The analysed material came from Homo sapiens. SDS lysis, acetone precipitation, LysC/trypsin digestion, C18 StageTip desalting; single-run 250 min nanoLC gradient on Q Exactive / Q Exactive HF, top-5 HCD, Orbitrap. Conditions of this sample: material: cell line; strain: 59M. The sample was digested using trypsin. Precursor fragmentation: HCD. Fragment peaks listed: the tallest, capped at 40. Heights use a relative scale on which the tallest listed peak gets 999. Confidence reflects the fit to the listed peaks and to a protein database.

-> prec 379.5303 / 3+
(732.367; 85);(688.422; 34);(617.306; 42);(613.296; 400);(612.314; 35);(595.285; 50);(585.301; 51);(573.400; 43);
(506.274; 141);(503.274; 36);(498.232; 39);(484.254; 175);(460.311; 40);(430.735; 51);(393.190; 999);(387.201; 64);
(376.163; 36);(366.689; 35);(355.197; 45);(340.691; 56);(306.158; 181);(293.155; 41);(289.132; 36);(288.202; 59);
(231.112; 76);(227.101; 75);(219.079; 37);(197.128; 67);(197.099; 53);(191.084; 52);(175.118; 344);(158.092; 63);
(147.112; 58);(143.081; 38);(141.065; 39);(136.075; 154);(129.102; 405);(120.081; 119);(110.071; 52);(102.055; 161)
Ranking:
#1 EFKPEISMR (99%)
Modified residues: none | Calculated monoisotopic mass: 1135.5696 Da | Backbone bonds with an ion: 6 of 8 | Observed mass: 1135.569 Da
Labelled peaks: 393.190: y3, 613.296: b5-18, 175.118: y1, 306.158: y2, 484.254: b4-18, 102.055: a1, 506.274: y4, 120.081: Imm-F, 732.367: y6, 227.101: int PE, 387.201: b3-18, 158.092: y1-17, 197.099: y3^2+, 191.084: int SM-28, 430.735: y7^2+, 355.197: int KPE, 617.306: y5-18, 219.079: int SM, 289.132: y2-17, 376.163: y3-17, 366.689: y6^2+